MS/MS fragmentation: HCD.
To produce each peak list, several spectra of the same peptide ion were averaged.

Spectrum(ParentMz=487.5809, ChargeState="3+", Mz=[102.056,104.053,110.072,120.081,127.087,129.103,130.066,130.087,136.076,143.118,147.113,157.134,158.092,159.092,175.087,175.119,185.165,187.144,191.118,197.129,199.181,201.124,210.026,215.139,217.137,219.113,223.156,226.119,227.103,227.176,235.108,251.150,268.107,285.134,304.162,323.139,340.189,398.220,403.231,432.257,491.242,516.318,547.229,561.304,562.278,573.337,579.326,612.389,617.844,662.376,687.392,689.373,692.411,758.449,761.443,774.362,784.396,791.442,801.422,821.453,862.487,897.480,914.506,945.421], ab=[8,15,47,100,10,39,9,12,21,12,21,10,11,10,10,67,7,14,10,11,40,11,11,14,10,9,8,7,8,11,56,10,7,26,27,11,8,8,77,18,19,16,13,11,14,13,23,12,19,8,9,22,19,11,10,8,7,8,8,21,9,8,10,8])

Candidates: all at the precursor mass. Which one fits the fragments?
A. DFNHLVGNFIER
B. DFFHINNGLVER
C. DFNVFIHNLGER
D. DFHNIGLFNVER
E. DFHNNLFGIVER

B, sequence DFFHINNGLVER. Ion matches (b and y): 2 for A, 10 for B, 2 for C, 3 for D and 6 for E.

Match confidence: secure
Explained peaks: 102.06 -> E immonium | 110.07 -> H immonium | 120.08 -> F immonium | 158.09 -> y(1)-NH3 | 175.12 -> y(1) | 223.16 -> int HI-CO | 235.11 -> a(2) | 251.15 -> int HI | 285.13 -> int FH | 304.16 -> y(2) | 398.22 -> int FHI | 403.23 -> y(3) | 516.32 -> y(4) | 547.23 -> b(4) | 573.34 -> y(5) | 774.36 -> b(6) | 784.40 -> y(7)-NH3 | 801.42 -> y(7) | 897.48 -> y(8)-NH3 | 914.51 -> y(8) | 945.42 -> b(8)